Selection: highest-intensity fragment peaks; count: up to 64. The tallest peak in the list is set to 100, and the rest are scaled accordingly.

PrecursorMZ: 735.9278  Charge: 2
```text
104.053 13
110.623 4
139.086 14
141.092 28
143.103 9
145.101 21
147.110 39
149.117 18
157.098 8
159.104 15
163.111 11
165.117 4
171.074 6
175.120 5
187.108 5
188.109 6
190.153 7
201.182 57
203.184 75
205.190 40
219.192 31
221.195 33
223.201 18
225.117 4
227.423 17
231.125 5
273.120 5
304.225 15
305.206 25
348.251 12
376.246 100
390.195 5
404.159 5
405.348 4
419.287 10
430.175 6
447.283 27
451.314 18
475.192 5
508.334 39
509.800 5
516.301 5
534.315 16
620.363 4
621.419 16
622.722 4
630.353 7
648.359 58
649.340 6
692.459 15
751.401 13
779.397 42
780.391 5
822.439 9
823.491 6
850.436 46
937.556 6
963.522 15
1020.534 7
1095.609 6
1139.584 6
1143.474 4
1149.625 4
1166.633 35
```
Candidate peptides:
1. [iTRAQ8plex]-AASNMALGK[iTRAQ8plex]	0.99
Elemental formula: C49[13C]14H111N17[15N]2O18S
Calculated mass: 1469.8486 Da
Precursor mass error: -5.1 ppm
Intensity explained: 45%
Stretches of unproven order: none
Ions assigned: 451.314 -> y1; 508.334 -> y2; 621.419 -> y3; 692.459 -> y4; 823.491 -> y5; 937.556 -> y6; 1095.609 -> y8; 376.246 -> b1; 447.283 -> b2; 534.315 -> b3; 648.359 -> b4; 779.397 -> b5; 850.436 -> b6; 963.522 -> b7; 1020.534 -> b8; 516.301 -> b3-H2O; 630.353 -> b4-H2O; 348.251 -> a1; 419.287 -> a2; 620.363 -> a4; 751.401 -> a5; 822.439 -> a6; 273.120 -> internal ASN; 404.159 -> internal ASNM; 104.053 -> Imm-M

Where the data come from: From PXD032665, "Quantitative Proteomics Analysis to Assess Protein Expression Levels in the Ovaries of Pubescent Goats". Taxonomy: Capra hircus. Conditions of this sample: strain: Anhui white goat; material: ovary; itraq mix: prepubertal and pubertal ovaries. Digestion was done with trypsin. Run on Q Exactive HF.